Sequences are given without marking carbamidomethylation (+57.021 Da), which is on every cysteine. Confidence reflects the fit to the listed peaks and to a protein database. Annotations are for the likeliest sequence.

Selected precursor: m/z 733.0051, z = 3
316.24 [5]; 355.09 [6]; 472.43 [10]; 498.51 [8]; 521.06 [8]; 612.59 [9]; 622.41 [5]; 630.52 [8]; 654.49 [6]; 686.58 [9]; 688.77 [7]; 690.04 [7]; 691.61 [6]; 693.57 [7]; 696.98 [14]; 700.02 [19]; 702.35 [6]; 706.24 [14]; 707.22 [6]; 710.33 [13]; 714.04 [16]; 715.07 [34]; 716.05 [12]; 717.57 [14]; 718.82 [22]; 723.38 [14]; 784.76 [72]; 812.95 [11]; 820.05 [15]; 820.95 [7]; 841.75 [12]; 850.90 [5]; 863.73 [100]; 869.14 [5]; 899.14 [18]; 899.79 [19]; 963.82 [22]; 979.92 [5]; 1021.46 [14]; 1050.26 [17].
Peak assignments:
  498.51 y4
  686.58 y11^2+
  784.76 y13^2+ +PV
  820.05 y14^2+ +A
  863.73 y15^2+ +S
  472.43 b5
  630.52 b7 +SA
  612.59 b7-H2O
  841.75 b16-H2O^2+
  899.14 y16^2+ or b17^2+
  963.82 y17^2+ or b18^2+
Proposed sequence: VGDEASAPVERDSEQEPEPR
How sure: good, 90%
Modifications: none
Chemical formula: C89H141N27O38
Precursor mass error: +0.2 ppm
Backbone bonds with an ion: 5 of 19

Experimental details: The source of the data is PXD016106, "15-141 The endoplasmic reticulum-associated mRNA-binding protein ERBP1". The material is from Trypanosoma brucei. The sample: material: bloodstream-form cells, affinity-purified protein complexes; extract: tandem affinity purification eluate. Protein cleavage by trypsin. Acquired on LTQ Orbitrap with CID. Low-resolution MS/MS; allow 0.5 m/z on fragment masses.